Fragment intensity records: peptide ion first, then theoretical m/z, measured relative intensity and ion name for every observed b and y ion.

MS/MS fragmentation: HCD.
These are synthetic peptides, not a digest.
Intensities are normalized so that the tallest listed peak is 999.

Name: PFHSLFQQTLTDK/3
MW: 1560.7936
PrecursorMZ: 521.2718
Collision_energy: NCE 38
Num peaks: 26
147.1128 485 y1+
191.5973 26 b3++
235.1133 120 b4++
245.1284 46 b2+
262.1397 639 y2+
289.1632 11 y5++
291.6554 103 b5++
363.1874 999 y3+
365.1896 80 b6++
382.1874 396 b3+
417.2218 8 y7++
429.2189 134 b7++
469.2194 614 b4+
476.2715 428 y4+
493.2481 13 b8++
547.2980 18 y9++
577.3192 565 y5+
582.3035 406 b5+
659.3435 13 y11++
705.3777 195 y6+
729.3719 225 b6+
833.4363 64 y7+
857.4304 73 b7+
980.5048 25 y8+
985.4890 12 b8+
1180.6208 13 y10+

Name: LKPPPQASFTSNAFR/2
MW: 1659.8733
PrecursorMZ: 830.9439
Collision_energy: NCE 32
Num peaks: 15
175.1190 28 y1+
242.1863 18 b2+
594.2994 11 y5+
613.3016 173 y11++
661.8280 657 y12++
695.3471 20 y6+
710.3544 999 y13++
774.4019 29 y14++
842.4155 23 y7+
929.4476 48 y8+
1000.4847 73 y9+
1128.5432 27 y10+
1225.5961 168 y11+
1322.6488 88 y12+
1419.7015 61 y13+

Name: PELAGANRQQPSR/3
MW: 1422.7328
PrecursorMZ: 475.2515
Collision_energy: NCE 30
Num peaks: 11
175.1190 38 y1+
227.1026 290 b2+
340.1867 80 b3+
359.2037 31 y3+
411.2238 26 b4+
469.2462 62 b9++
478.7547 27 y8++
507.2654 238 y9++
542.7839 448 y10++
599.3260 999 y11++
663.8473 634 y12++

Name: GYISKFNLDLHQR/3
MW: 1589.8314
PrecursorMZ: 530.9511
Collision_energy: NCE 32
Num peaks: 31
175.1190 133 y1+
220.6219 222 y3++
221.0921 379 b2+
277.1639 320 y4++
303.1775 259 y2+
334.1761 67 b3+
334.6774 45 y5++
391.2194 61 y6++
421.2082 42 b4+
440.2365 403 y3+
448.2408 47 y7++
462.2529 5 b8++
521.7751 243 y8++
549.3031 14 b5+
553.3205 407 y4+
585.8226 358 y9++
629.3386 999 y10++
668.3475 470 y5+
685.8806 574 y11++
696.3715 34 b6+
708.8671 5 b12++
767.4122 6 y12++
781.4315 180 y6+
810.4145 61 b7+
895.4744 317 y7+
923.4985 12 b8+
1038.5255 65 b9+
1042.5428 370 y8+
1151.6095 13 b10+
1170.6378 21 y9+
1257.6698 12 y10+